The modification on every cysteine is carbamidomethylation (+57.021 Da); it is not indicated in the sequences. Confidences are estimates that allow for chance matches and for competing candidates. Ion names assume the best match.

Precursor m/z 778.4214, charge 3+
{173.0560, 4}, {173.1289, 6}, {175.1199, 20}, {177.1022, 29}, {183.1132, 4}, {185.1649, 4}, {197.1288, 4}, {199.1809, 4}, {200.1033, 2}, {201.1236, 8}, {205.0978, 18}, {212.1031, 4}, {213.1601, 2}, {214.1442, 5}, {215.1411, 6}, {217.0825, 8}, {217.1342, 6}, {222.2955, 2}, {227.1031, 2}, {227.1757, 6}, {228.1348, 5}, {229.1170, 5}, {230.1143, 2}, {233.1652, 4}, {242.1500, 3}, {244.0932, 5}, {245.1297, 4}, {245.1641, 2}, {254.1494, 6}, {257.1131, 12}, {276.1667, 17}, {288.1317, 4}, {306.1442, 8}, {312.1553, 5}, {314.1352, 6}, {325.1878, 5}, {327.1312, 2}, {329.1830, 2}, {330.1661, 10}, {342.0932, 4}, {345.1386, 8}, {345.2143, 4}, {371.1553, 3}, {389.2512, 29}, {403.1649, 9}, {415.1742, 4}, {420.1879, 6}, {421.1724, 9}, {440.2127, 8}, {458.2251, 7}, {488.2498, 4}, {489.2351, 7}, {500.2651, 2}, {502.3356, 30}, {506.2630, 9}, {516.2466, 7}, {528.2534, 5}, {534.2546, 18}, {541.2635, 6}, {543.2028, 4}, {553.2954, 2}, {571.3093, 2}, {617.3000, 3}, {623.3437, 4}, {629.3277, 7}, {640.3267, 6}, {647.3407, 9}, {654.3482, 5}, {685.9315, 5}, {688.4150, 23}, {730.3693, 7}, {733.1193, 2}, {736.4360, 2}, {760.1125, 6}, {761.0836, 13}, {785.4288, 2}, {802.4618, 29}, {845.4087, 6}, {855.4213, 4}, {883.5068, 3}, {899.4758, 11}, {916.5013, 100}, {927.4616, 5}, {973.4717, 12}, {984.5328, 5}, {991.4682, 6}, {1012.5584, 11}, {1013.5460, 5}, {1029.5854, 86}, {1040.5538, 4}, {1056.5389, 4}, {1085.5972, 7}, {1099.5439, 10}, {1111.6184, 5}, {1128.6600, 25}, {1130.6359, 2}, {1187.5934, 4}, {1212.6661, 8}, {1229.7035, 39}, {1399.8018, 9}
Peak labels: 916.50 [y7] | 1029.59 [y8] | 1229.70 [y10] | 502.34 [y4] | 389.25 [y3] | 177.10 [a2] | 802.46 [y6] | 1128.66 [y9] | 688.42 [y5] | 175.12 [y1] | 205.10 [b2] | 534.25 [b5] | 276.17 [y2] | 973.47 [b10-H2O] | 899.48 [y7-NH3] | 1012.56 [y8-NH3] | 330.17 [int TDL] | 647.34 [b6] | 421.17 [b4] | 1399.80 [y12] | 506.26 [a5] | 403.16 [b4-H2O] | 217.08 [int TD] | 201.12 [int TV] | 1212.67 [y10-NH3] | 345.14 [int TDAG] | 306.14 [b3] | 629.33 [b6-H2O] | 516.25 [b5-H2O] | 215.14 [int LT] | 173.13 [int TV-CO] | 991.47 [b10] | 227.18 [int LL] | 845.41 [b8-H2O] | 228.13 [int LN] | 528.25 [int LNNW] | 312.16 [int TDL-H2O] | 1111.62 [y9-NH3] | 244.09 [int DAG] | 229.12 [int DL] | 199.18 [int LL-CO] | 197.13 [int LT-H2O] | 185.16 [int VL-CO] | 288.13 [b3-H2O] | 1187.59 [b12-H2O] | 415.17 [int NNW] | 183.11 [int TV-H2O] | 242.15 [int AGL] | 785.43 [y6-NH3] | 213.16 [int VL]
ID: GFTDLLTDAGLTVLNNWLLTR
Confidence: 0.99
Next best: none
Modified residues: none
Chemical formula: C106H169N27O32
Calculated monoisotopic mass: 2332.2427 Da
Precursor mass error: -0.1 ppm
Measured neutral mass: 2332.242 Da
Order taken from the database: G1-F2, T7-A9

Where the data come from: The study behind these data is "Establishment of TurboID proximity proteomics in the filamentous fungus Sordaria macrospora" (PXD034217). The specimen is from Sordaria macrospora. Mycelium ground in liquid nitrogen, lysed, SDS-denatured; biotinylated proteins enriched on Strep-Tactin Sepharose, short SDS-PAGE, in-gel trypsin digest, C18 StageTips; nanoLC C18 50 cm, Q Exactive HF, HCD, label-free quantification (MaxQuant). Conditions of this sample: material: mycelium; medium: Sordaria Westergaard's medium with 50 nM biotin and 40 mg/L arginine; time: 4 days growth; treatment: biotin boost 10 µM, 30 min; extract: biotin affinity purification (Strep-Tactin). Proteolysis was carried out with trypsin. Spectra were acquired on Q Exactive HF. Multiply charged fragments may be listed at their singly charged m/z, since the data were charge-deconvoluted.